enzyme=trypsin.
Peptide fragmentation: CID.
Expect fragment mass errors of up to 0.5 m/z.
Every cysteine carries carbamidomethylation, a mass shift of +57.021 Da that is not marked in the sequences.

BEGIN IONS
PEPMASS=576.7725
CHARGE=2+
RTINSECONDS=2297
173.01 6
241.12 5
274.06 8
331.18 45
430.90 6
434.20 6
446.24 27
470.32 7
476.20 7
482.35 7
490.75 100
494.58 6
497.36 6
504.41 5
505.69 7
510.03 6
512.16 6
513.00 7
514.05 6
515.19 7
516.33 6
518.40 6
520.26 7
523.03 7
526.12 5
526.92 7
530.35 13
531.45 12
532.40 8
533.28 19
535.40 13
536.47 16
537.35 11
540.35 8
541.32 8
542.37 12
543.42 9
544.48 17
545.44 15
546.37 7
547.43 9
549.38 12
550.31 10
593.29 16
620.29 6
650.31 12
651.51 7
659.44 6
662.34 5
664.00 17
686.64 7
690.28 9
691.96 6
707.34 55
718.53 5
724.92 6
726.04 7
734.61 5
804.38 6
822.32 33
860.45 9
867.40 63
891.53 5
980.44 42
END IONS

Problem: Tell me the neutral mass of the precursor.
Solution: 1151.530 Da; that is (m/z − 1.00728) times 2.

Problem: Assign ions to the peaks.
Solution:
- 173.01: b2
- 331.18: y3
- 434.20: y7^2
- 446.24: y4 or b4
- 490.75: y8^2
- 593.29: y5
- 690.28: b6-NH3 or y6-NH3
- 707.34: y6
- 804.38: b7-H2O
- 822.32: b7
- 867.40: y7
- 980.44: y8

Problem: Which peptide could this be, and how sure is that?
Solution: TALCNFDPSK 99%

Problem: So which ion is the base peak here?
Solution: The m/z 490.75 peak is y8^2, meaning the last 8 residues (LCNFDPSK), charge 2+.

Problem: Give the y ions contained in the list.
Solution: y3, y5, y6, y7 and y8.

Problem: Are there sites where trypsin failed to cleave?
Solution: It has none.

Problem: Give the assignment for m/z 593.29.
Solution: At m/z 593.29: y5, corresponding to the last 5 residues (FDPSK), charge 1+.